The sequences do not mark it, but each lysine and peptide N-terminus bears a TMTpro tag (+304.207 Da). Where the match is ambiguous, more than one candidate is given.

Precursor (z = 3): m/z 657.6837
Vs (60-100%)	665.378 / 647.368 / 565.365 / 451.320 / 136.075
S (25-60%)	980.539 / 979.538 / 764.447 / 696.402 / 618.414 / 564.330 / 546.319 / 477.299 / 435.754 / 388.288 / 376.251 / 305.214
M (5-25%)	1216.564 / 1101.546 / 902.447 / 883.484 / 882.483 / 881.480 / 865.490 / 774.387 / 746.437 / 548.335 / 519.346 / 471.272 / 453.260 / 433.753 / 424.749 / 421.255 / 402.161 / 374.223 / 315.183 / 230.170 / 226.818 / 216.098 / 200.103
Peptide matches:
* TLVHDAQQHTDFVR	secure
Modified residues: only the fixed ones; Chemical formula: C80[13C]7H136N24[15N]2O26; Calculated mass: 1970.0295 Da; Residues whose order the peaks leave open: T1-L2, H9-D11, F12-R14
Marked peaks:
b3 618.414
b5 2+ 435.754
whole tag 305.214
y3 421.255
b2 519.346
y6 774.387
y9 1101.546
b6 2+ 471.272
y10 1216.564
y7 902.447

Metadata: Enzyme used for proteolysis: trypsin. The mass spectrometer used for acquisition was Orbitrap Fusion Lumos.